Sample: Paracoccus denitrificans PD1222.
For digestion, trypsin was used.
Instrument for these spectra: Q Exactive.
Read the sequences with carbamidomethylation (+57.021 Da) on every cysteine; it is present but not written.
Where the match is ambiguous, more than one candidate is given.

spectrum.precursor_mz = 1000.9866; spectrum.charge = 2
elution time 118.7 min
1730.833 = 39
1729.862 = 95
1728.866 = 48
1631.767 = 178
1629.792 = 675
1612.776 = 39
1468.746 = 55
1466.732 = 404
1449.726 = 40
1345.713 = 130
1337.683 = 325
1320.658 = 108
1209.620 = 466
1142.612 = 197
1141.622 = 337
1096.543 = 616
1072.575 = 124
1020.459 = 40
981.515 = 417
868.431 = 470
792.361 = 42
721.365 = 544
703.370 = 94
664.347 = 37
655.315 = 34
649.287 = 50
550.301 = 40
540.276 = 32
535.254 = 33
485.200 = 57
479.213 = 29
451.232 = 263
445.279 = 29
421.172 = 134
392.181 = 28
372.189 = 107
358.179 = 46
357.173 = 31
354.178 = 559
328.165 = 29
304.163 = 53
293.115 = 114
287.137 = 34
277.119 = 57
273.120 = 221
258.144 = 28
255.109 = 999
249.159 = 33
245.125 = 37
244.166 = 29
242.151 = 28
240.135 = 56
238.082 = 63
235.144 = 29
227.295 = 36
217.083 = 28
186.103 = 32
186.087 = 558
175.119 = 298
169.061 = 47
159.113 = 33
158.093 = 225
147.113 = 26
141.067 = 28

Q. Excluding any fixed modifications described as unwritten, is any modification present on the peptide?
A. No modifications to list.

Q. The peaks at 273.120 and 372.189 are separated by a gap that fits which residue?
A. Peak-to-peak difference 99.069; matches valine (V), residue mass 99.068.

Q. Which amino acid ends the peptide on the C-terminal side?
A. R, that is, arginine.

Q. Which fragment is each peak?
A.
175.12 y1
304.16 y2
451.23 y3
550.30 y4
664.35 y5
721.37 y6
868.43 y7
981.52 y8
1096.54 y9
1209.62 y10
1337.68 y11
1466.73 y12
1629.79 y13
1728.87 y14
186.09 b2
273.12 b3
372.19 b4
535.25 b5
792.36 b7
1020.46 b9
287.14 y2-NH3
1320.66 y11-NH3
1612.78 y13-NH3
169.06 b2-NH3
255.11 b3-H2O
354.18 b4-H2O
158.09 a2
245.13 a3
240.14 int ASV-H2O
242.15 int QL
258.14 int ASV
277.12 int FE
293.12 int YE
392.18 int VYE
421.17 int YEQ
479.21 int SVYE
1729.86 y14 M+1

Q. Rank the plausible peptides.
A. NASVYEQLDLFGNVFER
Estimated confidence: 99%

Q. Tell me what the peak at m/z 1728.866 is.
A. That peak, m/z 1728.866, is y14: the last 14 residues (VYEQLDLFGNVFER), charge 1+.

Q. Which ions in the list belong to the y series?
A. y1, y2, y3, y4, y5, y6, y7, y8, y9, y10, y11, y12, y13 and y14.